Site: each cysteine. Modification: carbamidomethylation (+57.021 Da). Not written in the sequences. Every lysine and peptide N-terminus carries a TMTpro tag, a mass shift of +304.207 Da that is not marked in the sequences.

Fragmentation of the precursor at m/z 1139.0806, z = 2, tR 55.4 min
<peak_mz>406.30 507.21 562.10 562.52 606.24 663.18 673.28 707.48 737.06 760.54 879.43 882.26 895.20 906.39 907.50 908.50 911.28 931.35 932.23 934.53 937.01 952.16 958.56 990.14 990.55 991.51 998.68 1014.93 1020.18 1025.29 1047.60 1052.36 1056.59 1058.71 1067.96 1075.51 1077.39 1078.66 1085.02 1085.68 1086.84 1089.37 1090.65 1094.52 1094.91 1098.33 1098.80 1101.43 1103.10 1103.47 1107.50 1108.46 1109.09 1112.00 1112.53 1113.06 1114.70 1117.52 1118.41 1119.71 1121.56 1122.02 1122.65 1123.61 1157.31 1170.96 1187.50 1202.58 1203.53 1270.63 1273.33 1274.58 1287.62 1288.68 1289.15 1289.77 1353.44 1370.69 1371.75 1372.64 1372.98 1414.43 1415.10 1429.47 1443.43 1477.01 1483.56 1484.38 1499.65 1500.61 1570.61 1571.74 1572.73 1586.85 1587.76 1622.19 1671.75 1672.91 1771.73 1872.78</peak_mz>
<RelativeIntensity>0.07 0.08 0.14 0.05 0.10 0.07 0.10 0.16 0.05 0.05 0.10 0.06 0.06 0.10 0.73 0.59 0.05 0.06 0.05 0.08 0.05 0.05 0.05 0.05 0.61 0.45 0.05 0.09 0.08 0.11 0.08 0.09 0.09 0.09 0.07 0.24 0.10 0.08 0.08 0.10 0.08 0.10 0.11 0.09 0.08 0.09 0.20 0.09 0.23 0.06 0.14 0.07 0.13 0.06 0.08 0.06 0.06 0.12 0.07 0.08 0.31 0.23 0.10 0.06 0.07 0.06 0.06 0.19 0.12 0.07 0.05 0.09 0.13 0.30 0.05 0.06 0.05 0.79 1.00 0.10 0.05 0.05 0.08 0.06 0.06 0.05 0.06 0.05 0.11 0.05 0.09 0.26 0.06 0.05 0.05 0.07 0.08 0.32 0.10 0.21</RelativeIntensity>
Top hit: TTVTAEPAPDGIEETGTGAR 99%
Molecular formula: C89[13C]7H158N24[15N]2O37 | Mass error: +0.4 ppm | Intensity explained: 34% | Cleavages seen: 9 of 19 | Protein match: Glycogen debranching enzyme (KY5_2555c, A0A291Q7W4) | Location: 174-193 | Protein's organism: Streptomyces formicae | Order not fixed by the main ion series: P7-A8, P9-D10, G11-E13, E14-R20
Peak assignments:
m/z 990.55: y10
m/z 1202.58: y12 +PD
m/z 1370.69: y14 +PA
m/z 1499.65: y15 +E
m/z 1570.61: y16 +A
m/z 1671.75: y17 +T
m/z 406.30: b1 +T
m/z 507.21: b2 +T
m/z 606.24: b3 +V
m/z 707.48: b4 +T
m/z 907.50: b6 +AE
m/z 1075.51: b8 +PA
m/z 1287.62: b10 +PD
m/z 1586.85: b13 +GIE
m/z 673.28: y7-H2O
m/z 760.54: b5-H2O
m/z 1270.63: b10-NH3
m/z 879.43: a6
m/z 1047.60: a8
m/z 991.51: y10 M+1
m/z 1203.53: y12 M+1
m/z 1500.61: y15 M+1
m/z 1587.76: b13 M+1

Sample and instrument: Origin (species): Streptomyces formicae. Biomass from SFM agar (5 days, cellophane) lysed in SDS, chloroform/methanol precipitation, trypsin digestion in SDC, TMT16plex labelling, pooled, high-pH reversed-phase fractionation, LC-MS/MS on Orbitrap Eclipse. The sample: material: whole-cell biomass; medium: SFM agar; time: 5 days growth. The protease used was trypsin. Measured on Orbitrap Eclipse (CID). The fragment scans are low resolution (about ±0.5 m/z).